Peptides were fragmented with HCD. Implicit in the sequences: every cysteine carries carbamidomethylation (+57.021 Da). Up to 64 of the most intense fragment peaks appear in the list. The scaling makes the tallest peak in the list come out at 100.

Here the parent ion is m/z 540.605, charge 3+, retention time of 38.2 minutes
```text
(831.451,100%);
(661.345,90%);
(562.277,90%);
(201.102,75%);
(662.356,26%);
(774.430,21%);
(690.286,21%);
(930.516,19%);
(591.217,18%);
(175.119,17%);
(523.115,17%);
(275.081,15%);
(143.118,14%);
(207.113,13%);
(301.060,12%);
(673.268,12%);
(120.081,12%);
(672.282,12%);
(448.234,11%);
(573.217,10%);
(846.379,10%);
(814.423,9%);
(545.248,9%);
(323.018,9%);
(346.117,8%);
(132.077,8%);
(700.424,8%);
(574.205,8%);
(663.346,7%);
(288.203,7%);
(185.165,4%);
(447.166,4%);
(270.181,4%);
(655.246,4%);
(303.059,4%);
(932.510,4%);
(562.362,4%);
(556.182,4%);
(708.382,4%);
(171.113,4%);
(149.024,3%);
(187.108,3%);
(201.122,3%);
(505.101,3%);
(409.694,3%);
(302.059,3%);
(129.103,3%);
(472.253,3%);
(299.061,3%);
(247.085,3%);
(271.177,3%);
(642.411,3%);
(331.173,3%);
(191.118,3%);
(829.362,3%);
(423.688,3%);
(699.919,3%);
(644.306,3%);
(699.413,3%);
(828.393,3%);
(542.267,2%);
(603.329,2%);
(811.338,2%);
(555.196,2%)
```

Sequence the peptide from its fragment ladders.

Precursor: m/z 540.605; charge: 3+; neutral mass: 1618.793 Da.

y series, reading in from the C-terminus, initial value water plus a proton (19.018):
y1 175.119: +156.101 = R
y2 288.203: +113.084 = L/I
y3 448.234: +160.031 = C(+57.02)
y4 562.277: +114.043 = N
y5 661.345: +99.068 = V
y6 774.430: +113.085 = L/I
y7 831.451: +57.021 = G
y8 930.516: +99.065 = V
Delta mass, final y ion to intact peptide (MH+): 689.28 = unidentified residues

Series: b; read from: N-terminus; start: a proton (1.007):
b2 275.081: +274.074 = a gap consistent with C(+57.02) + N
b3 346.117: +71.036 = A
b4 447.166: +101.049 = T
b6 591.217: +144.051 = a gap consistent with G + S
b7 690.286: +99.069 = V
b? 846.379: +156.093 = a gap consistent with R, or G + V

Combined: [274.074]AT[144.051]VVGLVNCLR. These steps give only the mass of each gap. Mass does not tell L from I, so L stands for either.

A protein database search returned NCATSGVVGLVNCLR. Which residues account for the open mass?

- NC(cam): calculated 274.074, observed 274.074
- SG: calculated 144.053, observed 144.051
Whole peptide: calculated 1618.792 Da, measured 1618.793.

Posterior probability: 0.99
Fragment assignments:
* 175.119 = y1
* 288.203 = y2
* 448.234 = y3
* 562.277 = y4
* 661.345 = y5
* 331.173 = y5^2
* 774.430 = y6
* 831.451 = y7
* 930.516 = y8
* 275.081 = b2
* 346.117 = b3
* 447.166 = b4
* 591.217 = b6
* 690.286 = b7
* 846.379 = b9
* 271.177 = y2-NH3
* 545.248 = y4-NH3
* 814.423 = y7-NH3
* 672.282 = b7-H2O
* 247.085 = a2
* 143.118 = internal GL-CO
* 171.113 = internal GL
* 270.181 = internal VGL